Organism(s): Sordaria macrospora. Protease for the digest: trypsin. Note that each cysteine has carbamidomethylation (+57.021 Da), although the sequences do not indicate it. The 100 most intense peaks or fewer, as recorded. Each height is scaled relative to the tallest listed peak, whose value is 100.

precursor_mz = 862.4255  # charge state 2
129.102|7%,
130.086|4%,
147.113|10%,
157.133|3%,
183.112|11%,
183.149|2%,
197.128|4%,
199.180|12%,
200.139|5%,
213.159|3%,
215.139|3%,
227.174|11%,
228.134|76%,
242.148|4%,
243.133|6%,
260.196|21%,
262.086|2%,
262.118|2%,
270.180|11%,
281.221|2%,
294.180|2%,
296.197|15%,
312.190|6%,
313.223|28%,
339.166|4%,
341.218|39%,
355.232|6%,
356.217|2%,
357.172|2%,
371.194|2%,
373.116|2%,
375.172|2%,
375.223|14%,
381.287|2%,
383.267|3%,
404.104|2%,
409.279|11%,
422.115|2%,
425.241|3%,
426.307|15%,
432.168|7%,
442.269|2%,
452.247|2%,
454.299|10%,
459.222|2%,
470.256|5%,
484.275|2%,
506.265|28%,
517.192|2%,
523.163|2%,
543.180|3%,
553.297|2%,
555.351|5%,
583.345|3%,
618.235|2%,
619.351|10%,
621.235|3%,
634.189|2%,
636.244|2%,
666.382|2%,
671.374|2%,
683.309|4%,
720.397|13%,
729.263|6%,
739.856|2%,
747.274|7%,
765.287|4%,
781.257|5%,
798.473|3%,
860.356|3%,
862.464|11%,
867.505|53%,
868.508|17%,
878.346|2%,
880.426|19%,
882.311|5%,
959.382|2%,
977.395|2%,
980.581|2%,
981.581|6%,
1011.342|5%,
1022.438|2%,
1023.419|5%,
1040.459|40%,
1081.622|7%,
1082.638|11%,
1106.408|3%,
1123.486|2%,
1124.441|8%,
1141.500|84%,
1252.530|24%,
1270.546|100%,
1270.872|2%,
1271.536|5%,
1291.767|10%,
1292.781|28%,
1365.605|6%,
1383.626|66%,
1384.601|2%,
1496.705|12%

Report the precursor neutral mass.
It is 1722.836 Da, since (m/z − 1.00728) × 2 gives that value.

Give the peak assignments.
147.113 y1 +K, 260.196 y2 +L, 375.223 y3 +D, 506.265 y4 +M, 619.351 y5 +I, 720.397 y6 +T, 880.426 y7 +C, 1040.459 y8 +C, 1141.500 y9 +T, 1270.546 y10 +E, 1383.626 y11 +L, 1496.705 y12 +L, 228.134 b3 +AGV, 341.218 b4 +L, 454.299 b5 +L, 583.345 b6 +E, 129.102 y1-H2O, 130.086 y1-NH3, 1022.438 y8-H2O, 1023.419 y8-NH3, 1123.486 y9-H2O, 1252.530 y10-H2O, 1365.605 y11-H2O, 683.309 y11-H2O^2, 739.856 y12-H2O^2, 666.382 b7-H2O, 200.139 a3, 313.223 a4, 426.307 a5, 555.351 a6, 197.128 int. TI-H2O, 199.180 int. LL-CO, 213.159 int. VL, 215.139 int. TI, 227.174 int. LL, 243.133 int. LE, 262.086 int. TC, 270.180 int. GVL, 356.217 int. LLE, 375.172 int. CTI, 383.267 int. GVLL, 404.104 int. TCC-H2O, 422.115 int. TCC, 523.163 int. TCCT

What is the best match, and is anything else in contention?
AGVLLETCCTIMDLK
Estimated probability: 0.99